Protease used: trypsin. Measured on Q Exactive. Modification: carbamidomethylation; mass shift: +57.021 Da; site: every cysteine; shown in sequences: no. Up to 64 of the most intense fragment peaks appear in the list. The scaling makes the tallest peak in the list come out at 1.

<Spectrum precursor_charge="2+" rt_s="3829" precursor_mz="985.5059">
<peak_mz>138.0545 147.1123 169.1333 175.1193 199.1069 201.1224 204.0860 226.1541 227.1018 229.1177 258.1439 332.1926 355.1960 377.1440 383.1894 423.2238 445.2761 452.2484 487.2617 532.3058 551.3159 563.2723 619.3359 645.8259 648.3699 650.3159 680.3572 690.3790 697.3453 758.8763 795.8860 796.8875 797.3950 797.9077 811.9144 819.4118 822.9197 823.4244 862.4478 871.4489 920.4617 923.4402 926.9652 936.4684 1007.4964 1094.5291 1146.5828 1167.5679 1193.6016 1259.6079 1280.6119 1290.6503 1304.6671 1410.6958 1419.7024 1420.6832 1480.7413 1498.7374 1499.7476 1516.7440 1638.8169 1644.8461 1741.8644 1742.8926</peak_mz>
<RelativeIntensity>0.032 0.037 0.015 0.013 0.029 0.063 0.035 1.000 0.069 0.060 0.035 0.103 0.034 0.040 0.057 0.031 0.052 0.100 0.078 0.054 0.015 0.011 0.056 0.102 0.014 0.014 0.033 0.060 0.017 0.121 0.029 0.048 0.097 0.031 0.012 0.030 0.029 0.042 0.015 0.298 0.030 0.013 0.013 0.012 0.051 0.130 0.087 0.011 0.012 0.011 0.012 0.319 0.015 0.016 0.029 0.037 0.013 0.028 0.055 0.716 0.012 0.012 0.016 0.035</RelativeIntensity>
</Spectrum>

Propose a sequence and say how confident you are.
#1 VEPKPEPVSSTEASSLGQK, probability 99%

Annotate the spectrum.
147.1123 [y1+]; 332.1926 [y3+]; 445.2761 [y4+]; 532.3058 [y5+]; 619.3359 [y6+]; 690.3790 [y7+]; 819.4118 [y8+]; 920.4617 [y9+]; 1007.4964 [y10+]; 1094.5291 [y11+]; 1193.6016 [y12+]; 1290.6503 [y13+]; 645.8259 [y13++]; 1419.7024 [y14+]; 1516.7440 [y15+]; 758.8763 [y15++]; 1644.8461 [y16+]; 822.9197 [y16++]; 1741.8644 [y17+]; 871.4489 [y17++]; 229.1177 [b2+]; 551.3159 [b5+]; 680.3572 [b6+]; 1280.6119 [b12+]; 1638.8169 [b16+]; 258.1439 [y2-NH3+]; 1498.7374 [y15-H2O+]; 862.4478 [y17-H2O++]; 926.9652 [y18-H2O++]; 1420.6832 [b14-H2O+]; 201.1224 [a2+]; 199.1069 [int EP-CO]; 226.1541 [int PK]; 227.1018 [int EP]; 355.1960 [int EPK]; 423.2238 [int PEPV]; 452.2484 [int EPKP]; 648.3699 [int PKPEPV]; 823.4244 [y16++ isotope]